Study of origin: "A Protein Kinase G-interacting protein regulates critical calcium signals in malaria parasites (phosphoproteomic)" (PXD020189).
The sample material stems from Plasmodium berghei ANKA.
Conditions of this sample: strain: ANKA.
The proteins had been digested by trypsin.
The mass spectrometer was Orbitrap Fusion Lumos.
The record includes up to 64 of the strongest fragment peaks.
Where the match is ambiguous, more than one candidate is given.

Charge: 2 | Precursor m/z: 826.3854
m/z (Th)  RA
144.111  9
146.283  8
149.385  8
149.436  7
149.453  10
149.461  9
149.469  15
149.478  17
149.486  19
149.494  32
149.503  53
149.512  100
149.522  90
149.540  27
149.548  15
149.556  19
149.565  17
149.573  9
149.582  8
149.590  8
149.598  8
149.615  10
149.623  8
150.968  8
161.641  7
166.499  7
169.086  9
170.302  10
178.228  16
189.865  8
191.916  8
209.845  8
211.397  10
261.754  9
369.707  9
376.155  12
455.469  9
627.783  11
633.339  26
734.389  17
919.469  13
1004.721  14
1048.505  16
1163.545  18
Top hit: IDM[Oxidation]LDENATPDVFR
Match probability: 90%
Error: +0.2 ppm
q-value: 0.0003
Protein: Plasmodium RESA N-terminal domain-containing protein (PBANKA_1229000, A0A509AMG6)
Protein's organism: Plasmodium berghei
Neutral mass: 1650.756 Da
Annotation: b3 (376.155) | y5 (633.339) | y6 (734.389) | y8 (919.469) | y9 (1048.505) | y10 (1163.545)